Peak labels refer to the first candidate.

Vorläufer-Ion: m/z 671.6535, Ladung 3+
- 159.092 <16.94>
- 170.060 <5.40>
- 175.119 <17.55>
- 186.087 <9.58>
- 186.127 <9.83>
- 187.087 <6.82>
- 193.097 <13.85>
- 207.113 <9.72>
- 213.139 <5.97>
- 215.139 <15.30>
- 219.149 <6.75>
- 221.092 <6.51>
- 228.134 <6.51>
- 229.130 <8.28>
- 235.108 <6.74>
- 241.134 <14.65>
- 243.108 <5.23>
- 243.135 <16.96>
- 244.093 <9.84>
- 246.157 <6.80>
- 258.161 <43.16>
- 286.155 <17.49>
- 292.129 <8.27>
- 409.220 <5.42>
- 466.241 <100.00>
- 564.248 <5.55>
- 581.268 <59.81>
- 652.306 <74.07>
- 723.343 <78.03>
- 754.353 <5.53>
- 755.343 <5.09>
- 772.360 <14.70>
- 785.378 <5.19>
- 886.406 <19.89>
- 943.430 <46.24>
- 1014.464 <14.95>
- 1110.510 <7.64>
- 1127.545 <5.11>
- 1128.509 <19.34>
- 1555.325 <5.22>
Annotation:
y1	175.119
y2	246.157
y3	409.220
y4	466.241
y5	581.268
y6	652.306
y7	723.343
y8	886.406
y9	943.430
y10	1014.464
y11	1128.509
b2	286.155
b7	772.360
b11	1127.545
y2-NH3	229.130
y5-NH3	564.248
b7-H2O	754.353
b7-NH3	755.343
a2	258.161
NA internal	186.087
GY-CO internal	193.097
YA-CO internal	207.113
EL-CO internal	215.139
GY internal	221.092
LN internal	228.134
YA internal	235.108
NAG internal	243.108
EL internal	243.135
NE internal	244.093
AGY internal	292.129
imm W	159.092
Best hit: WVGSVNELNAGYAADGYAR (99%)
PTMs: none; Mass error: -0.1 ppm; Intensity explained: 91%; Backbone bonds with an ion: 13 of 18

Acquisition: The sample is from Verticillium dahliae JR2. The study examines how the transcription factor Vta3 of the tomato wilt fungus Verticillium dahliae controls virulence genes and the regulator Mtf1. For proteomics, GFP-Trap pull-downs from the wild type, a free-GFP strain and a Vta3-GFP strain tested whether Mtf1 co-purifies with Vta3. Sample details: strain: JR2; material: mycelium; medium: potato dextrose medium; time: 5 days growth; extract: GFP-Trap pull-down eluate. Digestion protease: trypsin. Note that the instrument was Q Exactive HF. Charge deconvolution was applied to those fragments whose charge was readable.